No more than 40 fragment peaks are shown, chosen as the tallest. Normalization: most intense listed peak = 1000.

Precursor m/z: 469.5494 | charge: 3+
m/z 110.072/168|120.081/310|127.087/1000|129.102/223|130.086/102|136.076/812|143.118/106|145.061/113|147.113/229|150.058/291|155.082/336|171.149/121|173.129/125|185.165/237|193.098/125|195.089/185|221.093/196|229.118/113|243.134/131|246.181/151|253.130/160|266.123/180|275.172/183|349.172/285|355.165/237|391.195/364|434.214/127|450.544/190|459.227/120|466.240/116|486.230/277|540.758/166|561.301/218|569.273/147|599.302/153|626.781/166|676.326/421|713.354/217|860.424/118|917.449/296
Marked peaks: 147.11 [y1 +K], 349.17 [y3 +SD], 486.23 [y4 +H], 713.35 [y6 +NL], 860.42 [y7 +F], 917.45 [y8 +G], 459.23 [y8^2+], 540.76 [y9^2+ +Y], 569.27 [y10^2+ +G], 626.78 [y11^2+ +N[+0.9840]], 450.54 [y12^3+ +P], 155.08 [b2 +GP], 129.10 [y1-H2O], 130.09 [y1-NH3], 127.09 [a2], 193.10 [int GY-CO], 221.09 [int GY], 110.07 [imm(H)], 120.08 [imm(F)], 136.08 [imm(Y)]
Peptide: GPN[+0.9840]GYGFNLHSDK
Est. probability: 99%
Modifications: deamidation on N3
Formula: C62H87N17O21
Monoisotopic mass: 1405.6262 Da
Share of listed intensity explained: 59%
Backbone bonds with an ion: 10 of 12
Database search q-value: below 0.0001
Organism: Bos taurus
Precursor neutral mass: 1405.626 Da

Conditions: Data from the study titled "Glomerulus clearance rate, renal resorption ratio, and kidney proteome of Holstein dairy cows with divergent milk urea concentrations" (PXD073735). The biological material was derived from Bos taurus. Experimental condition: strain: German Holstein; material: kidney cortex and medulla; medium: total mixed ration, 15% crude protein. Protein digestion was performed with trypsin. Measurements were performed with Q Exactive HF as the instrument.